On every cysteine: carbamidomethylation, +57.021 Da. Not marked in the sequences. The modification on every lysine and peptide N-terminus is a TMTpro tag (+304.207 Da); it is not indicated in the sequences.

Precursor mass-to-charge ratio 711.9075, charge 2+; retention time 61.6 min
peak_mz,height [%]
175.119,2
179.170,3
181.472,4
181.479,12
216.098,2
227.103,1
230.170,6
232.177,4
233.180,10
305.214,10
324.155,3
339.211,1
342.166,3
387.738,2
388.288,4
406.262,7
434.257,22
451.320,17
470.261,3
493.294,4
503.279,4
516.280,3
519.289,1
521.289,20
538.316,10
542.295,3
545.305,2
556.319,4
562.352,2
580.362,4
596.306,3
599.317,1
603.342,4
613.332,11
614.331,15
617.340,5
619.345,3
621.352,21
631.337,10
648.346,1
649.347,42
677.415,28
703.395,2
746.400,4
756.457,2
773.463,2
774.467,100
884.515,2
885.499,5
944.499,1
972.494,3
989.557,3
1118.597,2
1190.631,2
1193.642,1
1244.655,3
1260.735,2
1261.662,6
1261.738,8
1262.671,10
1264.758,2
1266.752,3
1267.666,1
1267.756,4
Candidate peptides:
1. ESQPPEK [0.99]
Modified residues: only the fixed ones | Molecular formula: C50[13C]14H105N11[15N]4O20 | Mass error: -0.5 ppm | Backbone bonds with an ion: 6 of 6 | Neutral mass: 1421.800 Da | Order not fixed by the main ion series: none
Ion assignments: y1 at 451.320, y2 at 580.362, y3 at 677.415, y4 at 774.467, y4 2+ at 387.738, y6 at 989.557, b1 at 434.257, b2 at 521.289, b3 at 649.347, b4 at 746.400, b6 at 972.494, y2-H2O at 562.352, y4-H2O at 756.457, y5-H2O at 884.515, y5-NH3 at 885.499, b2-H2O at 503.279, b3-H2O at 631.337, a1 at 406.262, a2 at 493.294, a3 at 621.352, a6 at 944.499, p-NH3 2+ at 703.395, internal SQ at 216.098, internal PE at 227.103, internal PPE at 324.155, cleaved tag at 305.214

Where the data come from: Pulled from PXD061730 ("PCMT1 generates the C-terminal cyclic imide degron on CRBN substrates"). The study covers Homo sapiens and Mus musculus. Sample conditions: run type: fraction series; material: hippocampus; tmt channels: wild type and Crbn knockout mice (4 each); fraction: 10. The digest was prepared with trypsin. The mass spectrometer used was Orbitrap Eclipse, with HCD as the fragmentation method.